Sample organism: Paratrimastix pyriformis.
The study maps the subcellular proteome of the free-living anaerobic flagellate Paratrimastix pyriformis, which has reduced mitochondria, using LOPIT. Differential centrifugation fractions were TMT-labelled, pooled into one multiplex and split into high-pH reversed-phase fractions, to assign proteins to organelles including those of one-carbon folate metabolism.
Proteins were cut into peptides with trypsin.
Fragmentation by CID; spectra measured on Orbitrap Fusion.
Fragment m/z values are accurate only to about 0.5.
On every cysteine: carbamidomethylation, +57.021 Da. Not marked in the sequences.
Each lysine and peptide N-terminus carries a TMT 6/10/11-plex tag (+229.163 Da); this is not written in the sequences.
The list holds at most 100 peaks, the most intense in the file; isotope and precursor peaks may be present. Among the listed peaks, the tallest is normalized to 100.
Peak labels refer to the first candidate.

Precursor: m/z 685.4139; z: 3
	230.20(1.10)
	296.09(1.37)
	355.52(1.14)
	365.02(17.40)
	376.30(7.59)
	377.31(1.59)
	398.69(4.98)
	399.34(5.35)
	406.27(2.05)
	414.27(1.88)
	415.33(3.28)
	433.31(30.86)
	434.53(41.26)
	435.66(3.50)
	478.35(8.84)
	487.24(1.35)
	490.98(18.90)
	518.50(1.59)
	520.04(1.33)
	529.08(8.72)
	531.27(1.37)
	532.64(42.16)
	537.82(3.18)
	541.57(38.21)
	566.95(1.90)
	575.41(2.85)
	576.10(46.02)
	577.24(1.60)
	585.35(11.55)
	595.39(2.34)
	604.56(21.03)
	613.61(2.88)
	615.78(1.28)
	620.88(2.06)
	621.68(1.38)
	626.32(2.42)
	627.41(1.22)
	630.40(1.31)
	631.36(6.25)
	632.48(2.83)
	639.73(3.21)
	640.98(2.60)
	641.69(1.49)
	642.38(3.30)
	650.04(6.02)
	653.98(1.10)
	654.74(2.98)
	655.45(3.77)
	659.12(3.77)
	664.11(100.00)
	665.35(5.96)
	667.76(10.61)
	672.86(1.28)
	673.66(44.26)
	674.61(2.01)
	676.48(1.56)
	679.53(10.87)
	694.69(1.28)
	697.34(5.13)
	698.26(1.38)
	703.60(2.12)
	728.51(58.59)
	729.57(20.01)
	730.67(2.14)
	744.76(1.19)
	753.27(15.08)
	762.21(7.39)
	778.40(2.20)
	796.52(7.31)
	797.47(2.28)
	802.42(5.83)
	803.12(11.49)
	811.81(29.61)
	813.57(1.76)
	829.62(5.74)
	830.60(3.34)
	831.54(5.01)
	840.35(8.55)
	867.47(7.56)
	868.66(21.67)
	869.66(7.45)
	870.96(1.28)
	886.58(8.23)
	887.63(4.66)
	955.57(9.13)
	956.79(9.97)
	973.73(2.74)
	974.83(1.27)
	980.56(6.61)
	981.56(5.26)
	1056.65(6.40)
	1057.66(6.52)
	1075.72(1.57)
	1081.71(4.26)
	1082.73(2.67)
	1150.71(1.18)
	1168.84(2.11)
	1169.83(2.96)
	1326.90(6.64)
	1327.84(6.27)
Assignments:
  376.30 y1 +K
  433.31 y2 +G
  631.36 y4 +VV
  728.51 y5 +P
  365.02 y5++
  829.62 y6 +T
  886.58 y7 +G
  973.73 y8 +S
  537.82 y9++ +T
  626.32 b4
  697.34 b5 +A
  796.52 b6 +V
  867.47 b7 +A
  434.53 b7++
  980.56 b8 +L
  490.98 b8++
  1081.71 b9 +T
  541.57 b9++
  1168.84 b10 +S
  1326.90 b12 +GT
  664.11 b12++
  762.21 b14++ +PV
  811.81 b15++ +V
  840.35 b16++ +G
  955.57 y8-H2O
  478.35 y8-H2O++
  529.08 y9-H2O++
  778.40 b6-H2O
  576.10 b10-H2O++
  604.56 b11-H2O++
  753.27 b14-H2O++
  532.64 y3 or b9-H2O++
  868.66 y7-H2O or y16-H2O++
  377.31 y1 M+1
  627.41 b4 M+1
  632.48 y4 M+1
  698.26 b5 M+1
  729.57 y5 M+1
  797.47 b6 M+1
  830.60 y6 M+1
  887.63 y7 M+1
  974.83 y8 M+1
  981.56 b8 M+1
  1082.73 b9 M+1
  1327.84 b12 M+1
ID: AIPDAVALTSGTPVVGK, 99%
Molecular formula: C87[13C]8H162N20[15N]2O27
Calculated mass: 2053.2189 Da
Error: +0.5 ppm
Intensity explained: 74%
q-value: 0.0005
Protein: Tenascin (PAPYR_951, A0ABQ8UT77)
Protein positions: 894-910
Taxon: Paratrimastix pyriformis